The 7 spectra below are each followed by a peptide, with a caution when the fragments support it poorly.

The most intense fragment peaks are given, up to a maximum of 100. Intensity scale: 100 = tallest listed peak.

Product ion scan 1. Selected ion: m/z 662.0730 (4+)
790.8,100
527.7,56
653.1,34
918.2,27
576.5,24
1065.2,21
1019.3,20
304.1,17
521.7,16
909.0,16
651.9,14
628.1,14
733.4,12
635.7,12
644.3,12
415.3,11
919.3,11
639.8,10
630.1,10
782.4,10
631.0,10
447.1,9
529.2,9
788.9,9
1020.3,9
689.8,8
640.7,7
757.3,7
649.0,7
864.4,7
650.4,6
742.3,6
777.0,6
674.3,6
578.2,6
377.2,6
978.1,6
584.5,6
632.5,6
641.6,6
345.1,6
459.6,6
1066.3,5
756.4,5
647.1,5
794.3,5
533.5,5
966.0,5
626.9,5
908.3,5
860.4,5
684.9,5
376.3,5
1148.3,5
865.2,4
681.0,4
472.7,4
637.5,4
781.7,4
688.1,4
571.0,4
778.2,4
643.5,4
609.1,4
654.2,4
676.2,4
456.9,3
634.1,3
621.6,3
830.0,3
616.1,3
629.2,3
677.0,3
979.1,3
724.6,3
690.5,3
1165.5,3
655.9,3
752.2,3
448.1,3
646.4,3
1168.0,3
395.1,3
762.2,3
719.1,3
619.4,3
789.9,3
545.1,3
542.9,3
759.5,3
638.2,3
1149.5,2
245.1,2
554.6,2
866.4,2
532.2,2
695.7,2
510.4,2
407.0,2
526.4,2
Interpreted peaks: 447.1: y2+, 578.2: y3+, 415.3: y5++, 628.1: y9++, 790.8: y12++, 527.7: y12+++, 576.5: y13+++, 545.1: b3+, 674.3: b4+, 788.9: b5+, 918.2: b6+, 1065.2: b7+, 639.8: b9++, 909.0: b14++, 630.1: b9-H2O++, 448.1: y2+ isotope, 789.9: b5+ isotope, 919.3: b6+ isotope, 1066.3: b7+ isotope
Putative peptide: (tmt)-FPAEDEFPDLSSHN(deam)NHMAK(tmt)
Probability correct: 75%
Next best: (tmt)-FPAEDEFPDLSSHNN(deam)HMAK(tmt) [20%]
Observed mass: 2644.263 Da

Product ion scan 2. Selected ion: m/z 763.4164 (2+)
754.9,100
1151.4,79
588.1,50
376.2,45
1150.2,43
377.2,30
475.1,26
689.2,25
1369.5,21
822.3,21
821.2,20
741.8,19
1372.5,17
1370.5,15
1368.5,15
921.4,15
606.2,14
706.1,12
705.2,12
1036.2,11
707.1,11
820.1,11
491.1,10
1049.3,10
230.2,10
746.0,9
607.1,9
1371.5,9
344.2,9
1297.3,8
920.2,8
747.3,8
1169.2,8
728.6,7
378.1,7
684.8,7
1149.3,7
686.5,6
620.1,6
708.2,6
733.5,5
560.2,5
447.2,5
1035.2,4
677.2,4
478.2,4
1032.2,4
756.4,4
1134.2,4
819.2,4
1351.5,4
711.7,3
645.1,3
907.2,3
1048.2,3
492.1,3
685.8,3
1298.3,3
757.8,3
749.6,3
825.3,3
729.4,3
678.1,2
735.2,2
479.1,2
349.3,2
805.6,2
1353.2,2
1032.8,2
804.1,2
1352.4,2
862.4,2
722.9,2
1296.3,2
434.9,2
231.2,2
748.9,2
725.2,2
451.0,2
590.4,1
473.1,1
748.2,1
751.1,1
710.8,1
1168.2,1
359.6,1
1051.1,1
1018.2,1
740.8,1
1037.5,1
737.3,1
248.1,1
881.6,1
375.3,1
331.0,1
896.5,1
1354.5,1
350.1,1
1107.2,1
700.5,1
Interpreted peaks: 376.2: y1+, 491.1: y2+, 620.1: y3+, 821.2: y5+, 920.2: y6+, 1048.2: y7+, 1149.3: y8+, 478.2: b2+, 606.2: b3+, 705.2: b4+, 819.2: b5+, 1035.2: b7+, 1150.2: b8+, 689.2: y4-H2O+, 804.1: y5-NH3+, 588.1: b3-H2O+, 677.2: a4+, 492.1: y2+ isotope
Putative peptide: (tmt)-FTQVNSEDK(tmt)
Probability correct: 99%
Next best: n/a
Modified residues: a TMT 6/10/11-plex tag on the N-terminus and a TMT 6/10/11-plex tag on K9 | Formula: C61[13C]8H110N14[15N]2O22 | Matched intensity: 29% | Observed mass: 1524.818 Da | Peptide ends: one end was not made by the enzyme

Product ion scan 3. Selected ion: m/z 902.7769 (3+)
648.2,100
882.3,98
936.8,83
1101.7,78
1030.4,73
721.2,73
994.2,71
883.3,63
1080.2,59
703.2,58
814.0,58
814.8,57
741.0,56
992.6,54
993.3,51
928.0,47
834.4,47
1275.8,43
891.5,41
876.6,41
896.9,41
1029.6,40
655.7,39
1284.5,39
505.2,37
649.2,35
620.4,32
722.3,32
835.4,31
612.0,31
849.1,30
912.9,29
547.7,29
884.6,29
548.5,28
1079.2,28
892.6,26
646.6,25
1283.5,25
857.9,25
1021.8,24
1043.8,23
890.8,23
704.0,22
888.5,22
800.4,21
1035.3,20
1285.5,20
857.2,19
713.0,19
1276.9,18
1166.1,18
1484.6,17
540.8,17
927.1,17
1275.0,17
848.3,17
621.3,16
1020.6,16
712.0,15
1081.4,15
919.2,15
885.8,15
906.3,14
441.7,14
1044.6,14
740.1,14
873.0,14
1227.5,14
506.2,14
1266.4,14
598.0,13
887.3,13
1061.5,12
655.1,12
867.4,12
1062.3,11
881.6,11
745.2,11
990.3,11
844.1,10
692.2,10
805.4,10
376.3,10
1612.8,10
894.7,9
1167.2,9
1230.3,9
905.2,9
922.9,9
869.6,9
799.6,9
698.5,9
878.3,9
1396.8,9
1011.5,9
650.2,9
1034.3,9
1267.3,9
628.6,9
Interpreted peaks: 505.2: y2+, 620.4: y3+, 721.2: y4+, 834.4: y5+, 1283.5: y10+, 1029.6: y17++, 648.2: b3+, 745.2: b4+, 882.3: b5+, 441.7: b5++, 547.7: b7++, 612.0: b8++, 712.0: b10++, 814.0: b12++, 936.8: b15++, 993.3: b16++, 1061.5: y8-H2O+, 848.3: b13-H2O++, 506.2: y2+ isotope, 621.3: y3+ isotope, 649.2: b3+ isotope, 722.3: y4+ isotope, 835.4: y5+ isotope, 883.3: b5+ isotope
Putative peptide: (tmt)-EC(cam)EPHPDQSLGFSSALTDEK(tmt) with an M+1 precursor
Probability correct: 55%
Next best: (tmt)-EC(cam)EPHPDQ(deam)SLGFSSALTDEK(tmt) [40%]
Observed mass: 2705.309 Da (M+1 peak)

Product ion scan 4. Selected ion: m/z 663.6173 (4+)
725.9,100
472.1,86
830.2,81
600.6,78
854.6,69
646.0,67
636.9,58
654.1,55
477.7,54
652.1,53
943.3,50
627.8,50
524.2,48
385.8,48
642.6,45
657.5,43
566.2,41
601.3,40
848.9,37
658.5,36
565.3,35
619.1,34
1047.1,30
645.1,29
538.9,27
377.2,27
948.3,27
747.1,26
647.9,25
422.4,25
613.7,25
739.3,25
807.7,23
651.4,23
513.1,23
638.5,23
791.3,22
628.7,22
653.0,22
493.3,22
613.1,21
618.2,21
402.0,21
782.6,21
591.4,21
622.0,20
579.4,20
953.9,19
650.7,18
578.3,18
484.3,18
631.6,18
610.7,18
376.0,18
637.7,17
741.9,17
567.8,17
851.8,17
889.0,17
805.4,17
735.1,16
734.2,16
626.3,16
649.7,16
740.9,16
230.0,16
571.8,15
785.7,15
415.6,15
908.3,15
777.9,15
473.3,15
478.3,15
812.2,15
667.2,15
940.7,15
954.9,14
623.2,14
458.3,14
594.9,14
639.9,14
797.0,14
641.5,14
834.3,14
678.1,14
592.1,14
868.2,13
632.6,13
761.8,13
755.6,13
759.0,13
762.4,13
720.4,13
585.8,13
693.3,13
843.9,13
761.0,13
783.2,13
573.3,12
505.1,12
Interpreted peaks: 376.0: y1+, 385.8: y5++, 477.7: y7++, 725.9: y13++, 797.0: y15++, 854.6: y16++, 645.1: b5+, 943.3: b8+, 777.9: b15++, 848.9: b17++
Putative peptide: (tmt)-DAAGTAQVDAAPVASAAPSPPVTK(tmt) with an M+1 precursor
Probability correct: 99%
Next best: n/a
Modified residues: a TMT 6/10/11-plex tag on the N-terminus and a TMT 6/10/11-plex tag on K24 | Formula: C110[13C]8H194N28[15N]2O38 | Matched intensity: 17% | Observed mass: 2650.440 Da (M+1 peak)

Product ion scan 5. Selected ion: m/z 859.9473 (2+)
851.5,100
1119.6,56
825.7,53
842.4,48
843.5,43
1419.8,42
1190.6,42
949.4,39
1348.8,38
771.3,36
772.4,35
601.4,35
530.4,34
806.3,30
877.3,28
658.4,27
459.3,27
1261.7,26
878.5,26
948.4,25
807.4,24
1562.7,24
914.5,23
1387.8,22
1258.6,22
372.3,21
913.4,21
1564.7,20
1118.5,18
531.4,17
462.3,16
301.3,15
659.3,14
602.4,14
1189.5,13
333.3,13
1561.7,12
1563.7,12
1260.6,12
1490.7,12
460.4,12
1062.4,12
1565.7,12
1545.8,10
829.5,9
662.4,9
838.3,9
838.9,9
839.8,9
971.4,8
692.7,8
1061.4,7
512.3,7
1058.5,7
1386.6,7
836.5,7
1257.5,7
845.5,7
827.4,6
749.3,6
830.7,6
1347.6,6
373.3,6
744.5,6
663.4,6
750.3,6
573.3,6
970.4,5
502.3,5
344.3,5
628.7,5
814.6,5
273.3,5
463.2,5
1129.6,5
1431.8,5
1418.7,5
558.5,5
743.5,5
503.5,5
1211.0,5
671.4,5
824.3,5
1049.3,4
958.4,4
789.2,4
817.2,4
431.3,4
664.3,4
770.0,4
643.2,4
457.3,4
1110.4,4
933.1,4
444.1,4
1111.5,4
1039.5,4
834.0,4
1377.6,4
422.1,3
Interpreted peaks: 333.3: y3+, 462.3: y4+, 662.4: y6+, 749.3: y7+, 806.3: y8+, 877.3: y9+, 948.4: y10+, 1118.5: y12+, 1189.5: y13+, 1260.6: y14+, 1347.6: y15+, 1418.7: y16+, 372.3: b2+, 459.3: b3+, 530.4: b4+, 601.4: b5+, 658.4: b6+, 771.3: b7+, 842.4: b8+, 913.4: b9+, 970.4: b10+, 1257.5: b13+, 1386.6: b14+, 444.1: y4-H2O+, 512.3: b4-H2O+, 1039.5: b11-H2O+, 344.3: a2+, 431.3: a3+, 502.3: a4+, 743.5: a7+, 373.3: b2+ isotope, 463.2: y4+ isotope, 602.4: b5+ isotope, 659.3: b6+ isotope
Putative peptide: (tmt)-AASAAGLAAGSAEETGR
Probability correct: 99%
Next best: n/a
Modified residues: a TMT 6/10/11-plex tag on the N-terminus | Formula: C67[13C]4H120N21[15N]O27 | Matched intensity: 35% | Observed mass: 1717.880 Da | Peptide ends: one end was not made by the enzyme

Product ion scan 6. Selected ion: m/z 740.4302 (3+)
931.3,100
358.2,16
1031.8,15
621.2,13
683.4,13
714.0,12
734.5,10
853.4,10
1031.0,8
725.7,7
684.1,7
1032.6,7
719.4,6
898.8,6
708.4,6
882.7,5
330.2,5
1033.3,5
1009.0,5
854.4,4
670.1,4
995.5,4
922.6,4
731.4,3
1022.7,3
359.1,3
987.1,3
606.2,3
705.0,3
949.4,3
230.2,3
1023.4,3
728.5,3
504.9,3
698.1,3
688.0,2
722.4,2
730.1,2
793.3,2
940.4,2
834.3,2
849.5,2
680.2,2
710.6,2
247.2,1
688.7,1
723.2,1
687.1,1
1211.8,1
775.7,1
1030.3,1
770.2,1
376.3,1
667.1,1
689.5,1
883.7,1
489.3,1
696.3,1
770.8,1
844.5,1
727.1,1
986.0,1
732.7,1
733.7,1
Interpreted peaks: 853.4: y7+, 670.1: y9++, 882.7: y13++, 931.3: y14++, 621.2: y14+++, 358.2: b1+, 793.3: b5+, 504.9: b7++, 683.4: b8++, 898.8: b12++, 1022.7: b14++, 330.2: a1+, 734.5: p-H2O+++, 359.1: b1+ isotope, 854.4: y7+ isotope
Putative peptide: (tmt)-QPPQLSQK(tmt)PSFVTFR with an M+1 precursor
Probability correct: 98%
Next best: n/a
Modified residues: a TMT 6/10/11-plex tag on the N-terminus and a TMT 6/10/11-plex tag on K8 | Formula: C97[13C]8H166N24[15N]2O26 | Matched intensity: 57% | Observed mass: 2218.269 Da (M+1 peak)

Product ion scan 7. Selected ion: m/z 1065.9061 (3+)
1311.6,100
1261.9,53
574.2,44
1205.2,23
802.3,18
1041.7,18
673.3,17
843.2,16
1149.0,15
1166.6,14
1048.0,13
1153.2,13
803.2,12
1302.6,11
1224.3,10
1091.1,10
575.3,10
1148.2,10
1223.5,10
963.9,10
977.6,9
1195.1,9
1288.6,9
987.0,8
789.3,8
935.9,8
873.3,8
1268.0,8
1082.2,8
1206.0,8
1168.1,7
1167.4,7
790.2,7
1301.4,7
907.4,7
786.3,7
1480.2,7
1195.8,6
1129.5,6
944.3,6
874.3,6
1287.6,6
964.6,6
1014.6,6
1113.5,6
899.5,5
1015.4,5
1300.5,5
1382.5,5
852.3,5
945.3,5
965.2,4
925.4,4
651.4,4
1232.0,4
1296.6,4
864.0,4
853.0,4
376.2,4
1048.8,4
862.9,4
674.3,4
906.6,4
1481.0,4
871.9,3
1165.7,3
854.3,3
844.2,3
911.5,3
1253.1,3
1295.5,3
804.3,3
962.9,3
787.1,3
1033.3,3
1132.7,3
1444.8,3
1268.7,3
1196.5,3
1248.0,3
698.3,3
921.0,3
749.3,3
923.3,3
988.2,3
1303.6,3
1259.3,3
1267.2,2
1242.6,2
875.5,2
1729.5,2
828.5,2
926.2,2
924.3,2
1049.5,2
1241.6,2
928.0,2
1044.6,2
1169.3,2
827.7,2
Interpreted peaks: 376.2: y1+, 574.2: y3+, 673.3: y4+, 786.3: y5+, 899.5: y6+, 1014.6: y7+, 1113.5: y8+, 1241.6: y9+, 1196.5: b9+, 1311.6: b10+, 921.0: b14++, 977.6: b15++, 1041.7: b16++, 1091.1: b17++, 1149.0: b18++, 1205.2: b19++, 1261.9: b20++, 1223.5: y9-H2O+, 1048.0: y16-H2O++, 1302.6: b21-NH3++ or b21-H2O++, 575.3: y3+ isotope, 674.3: y4+ isotope, 787.1: y5+ isotope
Putative peptide: (tmt)-VNAWTSGHNDQSQWLQVDLLVPTK(tmt) with an M+1 precursor
Probability correct: 99%
Next best: n/a
Modified residues: a TMT 6/10/11-plex tag on the N-terminus and a TMT 6/10/11-plex tag on K24 | Formula: C138[13C]8H226N36[15N]2O42 | Matched intensity: 48% | Observed mass: 3194.696 Da (M+1 peak)

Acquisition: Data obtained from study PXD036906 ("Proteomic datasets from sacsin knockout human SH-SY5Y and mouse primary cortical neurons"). Organism(s): Mus musculus. The proteins had been digested by trypsin. Fragmentation used: CID. MS2 resolution: low (0.5 m/z tolerance).